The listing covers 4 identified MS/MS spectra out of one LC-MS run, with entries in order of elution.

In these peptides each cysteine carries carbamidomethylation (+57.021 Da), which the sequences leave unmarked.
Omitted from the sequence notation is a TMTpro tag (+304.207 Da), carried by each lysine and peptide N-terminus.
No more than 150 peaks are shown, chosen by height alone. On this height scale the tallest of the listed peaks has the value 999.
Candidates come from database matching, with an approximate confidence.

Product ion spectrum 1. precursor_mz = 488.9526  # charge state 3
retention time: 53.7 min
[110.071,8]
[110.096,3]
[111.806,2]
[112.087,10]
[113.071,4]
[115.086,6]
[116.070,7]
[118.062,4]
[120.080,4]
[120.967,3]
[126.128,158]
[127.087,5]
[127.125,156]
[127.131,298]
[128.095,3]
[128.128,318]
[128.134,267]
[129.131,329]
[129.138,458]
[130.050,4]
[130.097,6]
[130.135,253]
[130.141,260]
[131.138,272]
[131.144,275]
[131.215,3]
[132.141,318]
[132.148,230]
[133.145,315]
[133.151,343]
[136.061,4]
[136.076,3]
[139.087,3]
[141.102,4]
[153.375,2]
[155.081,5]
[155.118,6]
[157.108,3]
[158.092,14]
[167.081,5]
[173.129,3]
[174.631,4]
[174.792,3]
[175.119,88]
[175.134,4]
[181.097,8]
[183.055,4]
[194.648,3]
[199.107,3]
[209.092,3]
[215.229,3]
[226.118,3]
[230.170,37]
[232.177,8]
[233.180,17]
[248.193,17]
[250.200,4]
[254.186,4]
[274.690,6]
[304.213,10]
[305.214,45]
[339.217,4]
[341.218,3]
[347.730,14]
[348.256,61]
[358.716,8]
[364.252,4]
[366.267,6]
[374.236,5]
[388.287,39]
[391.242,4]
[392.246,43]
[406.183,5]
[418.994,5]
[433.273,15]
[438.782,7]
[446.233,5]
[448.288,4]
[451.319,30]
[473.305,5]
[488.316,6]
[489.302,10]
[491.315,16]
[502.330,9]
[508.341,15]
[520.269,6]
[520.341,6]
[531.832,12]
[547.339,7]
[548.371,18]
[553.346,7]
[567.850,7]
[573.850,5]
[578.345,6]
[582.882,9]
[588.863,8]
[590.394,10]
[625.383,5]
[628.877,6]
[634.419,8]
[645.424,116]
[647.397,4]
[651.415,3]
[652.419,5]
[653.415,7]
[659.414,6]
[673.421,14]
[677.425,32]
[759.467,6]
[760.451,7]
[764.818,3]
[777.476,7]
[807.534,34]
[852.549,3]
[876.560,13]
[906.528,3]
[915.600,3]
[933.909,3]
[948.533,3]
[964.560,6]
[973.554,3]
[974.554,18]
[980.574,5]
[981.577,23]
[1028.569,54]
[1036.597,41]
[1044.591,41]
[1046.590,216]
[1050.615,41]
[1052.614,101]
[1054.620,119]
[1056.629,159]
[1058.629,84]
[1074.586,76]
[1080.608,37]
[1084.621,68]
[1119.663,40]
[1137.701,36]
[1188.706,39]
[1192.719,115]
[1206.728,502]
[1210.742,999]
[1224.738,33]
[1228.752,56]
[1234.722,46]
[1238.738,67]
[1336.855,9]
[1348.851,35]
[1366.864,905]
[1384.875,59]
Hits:
#1 SVS(ph)LSKR [90%]
Peak annotations:
175.119 y1
304.213 y2++
347.730 y3++
807.534 y4
392.246 b1
491.315 b2
157.108 y1-H2O
158.092 y1-NH3
590.394 y2-NH3
677.425 y3-NH3
339.217 y3-NH3++
876.560 y5-H3PO4
438.782 y5-H3PO4++
473.305 b2-H2O
673.421 b4-H3PO4
760.451 b5-H3PO4
364.252 a1
112.087 immonium R-NH3
305.214 cleaved tag
126.128 tag reporter
127.125 tag reporter
127.131 tag reporter
128.128 tag reporter
128.134 tag reporter
129.131 tag reporter
129.138 tag reporter
130.135 tag reporter
130.141 tag reporter
131.138 tag reporter
131.144 tag reporter
132.141 tag reporter
132.148 tag reporter
133.145 tag reporter
133.151 tag reporter

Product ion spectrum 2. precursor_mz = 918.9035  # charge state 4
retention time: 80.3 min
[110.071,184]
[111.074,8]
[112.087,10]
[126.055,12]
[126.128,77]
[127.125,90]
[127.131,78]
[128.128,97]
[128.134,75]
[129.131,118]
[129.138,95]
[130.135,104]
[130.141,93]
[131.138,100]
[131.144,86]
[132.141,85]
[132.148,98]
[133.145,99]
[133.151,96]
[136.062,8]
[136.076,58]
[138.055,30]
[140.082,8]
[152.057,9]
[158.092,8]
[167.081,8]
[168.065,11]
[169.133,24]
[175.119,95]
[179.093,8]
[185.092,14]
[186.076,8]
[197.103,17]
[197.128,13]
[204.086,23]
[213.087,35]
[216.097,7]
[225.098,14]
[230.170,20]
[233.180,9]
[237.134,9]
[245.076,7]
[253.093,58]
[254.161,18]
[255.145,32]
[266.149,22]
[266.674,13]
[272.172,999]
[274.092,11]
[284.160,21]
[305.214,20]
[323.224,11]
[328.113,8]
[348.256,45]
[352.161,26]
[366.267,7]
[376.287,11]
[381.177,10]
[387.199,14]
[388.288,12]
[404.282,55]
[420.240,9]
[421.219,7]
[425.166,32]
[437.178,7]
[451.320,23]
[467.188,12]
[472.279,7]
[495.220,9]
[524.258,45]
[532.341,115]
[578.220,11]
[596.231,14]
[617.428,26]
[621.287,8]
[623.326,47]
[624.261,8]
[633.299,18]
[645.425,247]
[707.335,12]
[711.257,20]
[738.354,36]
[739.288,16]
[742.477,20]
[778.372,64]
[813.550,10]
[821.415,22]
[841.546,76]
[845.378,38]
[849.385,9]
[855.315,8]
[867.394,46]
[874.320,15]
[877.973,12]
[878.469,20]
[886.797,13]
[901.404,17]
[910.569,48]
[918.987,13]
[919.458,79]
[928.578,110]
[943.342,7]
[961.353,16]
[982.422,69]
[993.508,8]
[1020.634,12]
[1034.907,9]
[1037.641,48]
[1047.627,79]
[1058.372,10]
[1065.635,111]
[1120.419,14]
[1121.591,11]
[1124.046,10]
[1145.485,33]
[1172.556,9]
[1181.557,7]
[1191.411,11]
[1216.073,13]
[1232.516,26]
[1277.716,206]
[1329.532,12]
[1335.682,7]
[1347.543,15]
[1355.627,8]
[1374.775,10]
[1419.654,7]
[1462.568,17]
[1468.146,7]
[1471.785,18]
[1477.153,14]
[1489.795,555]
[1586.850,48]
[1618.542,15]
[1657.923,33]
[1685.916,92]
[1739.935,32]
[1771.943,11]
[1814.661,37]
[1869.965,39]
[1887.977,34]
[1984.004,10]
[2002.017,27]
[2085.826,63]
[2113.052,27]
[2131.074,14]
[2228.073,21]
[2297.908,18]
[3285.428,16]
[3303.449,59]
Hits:
#1 VQIPVSHPDPDPVS(ph)DNEDDSYDEDVHDPR [99%]
Peak annotations:
175.119 y1
272.172 y2
387.199 y3
524.258 y4
623.326 y5
738.354 y6
867.394 y7
982.422 y8
1145.485 y9
1232.516 y10
1347.543 y11
1462.568 y12
404.282 b1
532.341 b2
645.425 b3
742.477 b4
841.546 b5
928.578 b6
1065.635 b7
1277.716 b9
1374.775 b10
1489.795 b11
1586.850 b12
1685.916 b13
158.092 y1-NH3
254.161 y2-H2O
255.145 y2-NH3
849.385 y7-H2O
1329.532 y11-H2O
2085.826 y18-H3PO4
2297.908 y20-H3PO4
910.569 b6-H2O
1047.627 b7-H2O
1471.785 b11-H2O
877.973 b14-H3PO4++
1869.965 b15-H3PO4
1984.004 b16-H3PO4
2113.052 b17-H3PO4
2228.073 b18-H3PO4
3303.449 b27-H3PO4
376.287 a1
617.428 a3
813.550 a5
1037.641 a7
1657.923 a13
169.133 internal PV-CO
185.092 internal PD-CO
197.103 internal SH-CO
197.128 internal PV
213.087 internal PD
225.098 internal SH
237.134 internal VH
245.076 internal ED
253.093 internal HD
266.149 internal PVS-H2O
284.160 internal PVS
328.113 internal DPD
352.161 internal DVH
421.219 internal PVSH
425.166 internal PDPD
437.178 internal SHPD
467.188 internal DVHD
621.287 internal PDPDPV
633.299 internal PVSHPD
110.071 immonium H
112.087 immonium R-NH3
136.076 immonium Y
305.214 cleaved tag
126.128 tag reporter
127.125 tag reporter
127.131 tag reporter
128.128 tag reporter
128.134 tag reporter
129.131 tag reporter
129.138 tag reporter
130.135 tag reporter
130.141 tag reporter
131.138 tag reporter
131.144 tag reporter
132.141 tag reporter
132.148 tag reporter
133.145 tag reporter
133.151 tag reporter
111.074 immonium H iso1
878.469 b14-H3PO4++ iso1

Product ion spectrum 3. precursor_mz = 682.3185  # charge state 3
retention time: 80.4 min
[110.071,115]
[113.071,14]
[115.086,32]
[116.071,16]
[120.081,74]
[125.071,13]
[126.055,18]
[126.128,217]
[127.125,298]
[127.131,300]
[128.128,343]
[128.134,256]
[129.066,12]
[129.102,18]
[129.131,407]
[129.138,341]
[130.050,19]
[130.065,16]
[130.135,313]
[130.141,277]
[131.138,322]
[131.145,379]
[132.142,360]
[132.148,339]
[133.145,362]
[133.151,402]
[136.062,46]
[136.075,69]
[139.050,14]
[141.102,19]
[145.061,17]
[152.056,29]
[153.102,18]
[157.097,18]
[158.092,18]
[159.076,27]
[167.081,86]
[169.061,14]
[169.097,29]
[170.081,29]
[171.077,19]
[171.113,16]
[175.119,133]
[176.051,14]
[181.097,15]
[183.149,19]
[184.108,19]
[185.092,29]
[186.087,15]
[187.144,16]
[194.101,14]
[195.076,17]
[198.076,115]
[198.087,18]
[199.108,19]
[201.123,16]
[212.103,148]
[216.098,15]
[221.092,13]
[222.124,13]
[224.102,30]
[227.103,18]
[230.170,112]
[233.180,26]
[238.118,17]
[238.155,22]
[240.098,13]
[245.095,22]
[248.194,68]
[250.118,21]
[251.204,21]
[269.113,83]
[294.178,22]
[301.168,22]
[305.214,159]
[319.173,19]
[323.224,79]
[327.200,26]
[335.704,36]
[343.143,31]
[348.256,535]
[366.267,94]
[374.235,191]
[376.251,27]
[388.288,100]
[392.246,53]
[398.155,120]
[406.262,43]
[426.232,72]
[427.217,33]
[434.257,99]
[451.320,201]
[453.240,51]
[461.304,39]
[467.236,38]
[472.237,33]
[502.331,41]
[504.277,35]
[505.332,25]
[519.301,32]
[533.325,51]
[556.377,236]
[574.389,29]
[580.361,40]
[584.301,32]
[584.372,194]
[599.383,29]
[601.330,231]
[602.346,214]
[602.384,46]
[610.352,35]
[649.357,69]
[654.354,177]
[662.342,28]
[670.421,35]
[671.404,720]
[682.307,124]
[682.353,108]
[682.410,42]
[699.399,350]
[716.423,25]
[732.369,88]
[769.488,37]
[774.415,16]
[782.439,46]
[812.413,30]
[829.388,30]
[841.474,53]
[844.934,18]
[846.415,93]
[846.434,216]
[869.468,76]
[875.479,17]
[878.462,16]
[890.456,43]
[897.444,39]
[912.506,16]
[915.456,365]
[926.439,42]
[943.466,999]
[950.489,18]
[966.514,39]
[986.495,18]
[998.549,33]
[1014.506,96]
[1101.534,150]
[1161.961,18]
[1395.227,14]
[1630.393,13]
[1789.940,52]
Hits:
#1 EVS(ph)PM(ox)SAPNMPSIER [99%]
Peak annotations:
175.119 y1
504.277 y4
601.330 y5
301.168 y5++
732.369 y6
846.415 y7
943.466 y8
472.237 y8++
1014.506 y9
1101.534 y10
434.257 b1
533.325 b2
158.092 y1-NH3
584.301 y5-NH3
829.388 y7-NH3
926.439 y8-NH3
602.346 b3-H3PO4
699.399 b4-H3PO4
846.434 b5-H3PO4
406.262 a1
505.332 a2
343.143 internal PNM
427.217 internal PSIE
305.214 cleaved tag
126.128 tag reporter
127.125 tag reporter
127.131 tag reporter
128.128 tag reporter
128.134 tag reporter
129.131 tag reporter
129.138 tag reporter
130.135 tag reporter
130.141 tag reporter
131.138 tag reporter
131.145 tag reporter
132.142 tag reporter
132.148 tag reporter
133.145 tag reporter
133.151 tag reporter

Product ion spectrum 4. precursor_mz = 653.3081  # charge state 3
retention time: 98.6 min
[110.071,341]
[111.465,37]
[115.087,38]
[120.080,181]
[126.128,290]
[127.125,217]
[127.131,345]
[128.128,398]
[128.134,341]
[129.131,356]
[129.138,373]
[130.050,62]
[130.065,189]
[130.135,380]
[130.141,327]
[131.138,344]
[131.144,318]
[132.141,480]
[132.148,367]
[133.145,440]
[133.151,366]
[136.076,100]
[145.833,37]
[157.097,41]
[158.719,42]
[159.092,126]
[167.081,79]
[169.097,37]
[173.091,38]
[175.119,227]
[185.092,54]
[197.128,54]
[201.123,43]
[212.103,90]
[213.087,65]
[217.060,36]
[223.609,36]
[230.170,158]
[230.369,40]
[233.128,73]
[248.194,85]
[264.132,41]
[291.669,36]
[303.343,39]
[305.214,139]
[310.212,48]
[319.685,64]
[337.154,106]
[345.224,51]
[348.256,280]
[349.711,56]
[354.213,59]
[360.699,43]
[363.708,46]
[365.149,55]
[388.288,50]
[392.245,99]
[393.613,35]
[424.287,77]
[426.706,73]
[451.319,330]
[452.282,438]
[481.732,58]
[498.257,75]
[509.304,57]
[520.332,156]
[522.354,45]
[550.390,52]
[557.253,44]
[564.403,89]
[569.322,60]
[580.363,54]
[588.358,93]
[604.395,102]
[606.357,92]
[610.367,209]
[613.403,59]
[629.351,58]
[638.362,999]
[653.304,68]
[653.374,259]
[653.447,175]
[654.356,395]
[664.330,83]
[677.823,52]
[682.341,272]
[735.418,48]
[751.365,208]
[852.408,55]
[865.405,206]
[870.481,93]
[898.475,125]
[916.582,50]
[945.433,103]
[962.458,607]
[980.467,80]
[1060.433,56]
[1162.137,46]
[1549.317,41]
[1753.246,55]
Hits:
#1 FWPYPNS(ph)PSWHR [98%]
Peak annotations:
175.119 y1
498.257 y3
682.341 y5
1060.433 y8
452.282 b1
638.362 b2
735.418 b3
898.475 b4
664.330 y5-H2O
751.365 y6-H3PO4
865.405 y7-H3PO4
962.458 y8-H3PO4
481.732 y8-H3PO4++
424.287 a1
610.367 a2
870.481 a4
653.304 parent+++
157.097 internal PS-CO
167.081 internal PS-H2O
185.092 internal PS
212.103 internal PN
110.071 immonium H
120.080 immonium F
136.076 immonium Y
159.092 immonium W
305.214 cleaved tag
126.128 tag reporter
127.125 tag reporter
127.131 tag reporter
128.128 tag reporter
128.134 tag reporter
129.131 tag reporter
129.138 tag reporter
130.135 tag reporter
130.141 tag reporter
131.138 tag reporter
131.144 tag reporter
132.141 tag reporter
132.148 tag reporter
133.145 tag reporter
133.151 tag reporter

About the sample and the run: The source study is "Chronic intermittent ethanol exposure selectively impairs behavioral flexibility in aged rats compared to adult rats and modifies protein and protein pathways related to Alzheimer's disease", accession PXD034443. Species sampled: Rattus norvegicus. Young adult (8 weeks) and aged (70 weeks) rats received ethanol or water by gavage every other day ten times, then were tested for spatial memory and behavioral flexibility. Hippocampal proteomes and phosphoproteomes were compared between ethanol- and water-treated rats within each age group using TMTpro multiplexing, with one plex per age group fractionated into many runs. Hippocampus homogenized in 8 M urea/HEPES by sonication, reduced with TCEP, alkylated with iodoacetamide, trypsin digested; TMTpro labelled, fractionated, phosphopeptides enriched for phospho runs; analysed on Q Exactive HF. The sample: material: hippocampus; time: aged (70 weeks old at start); extract: phosphopeptide enrichment; tmt mix: ethanol gavage and water gavage rats; fraction: 5. The peptides result from digestion with trypsin. Spectra were acquired on Q Exactive HF.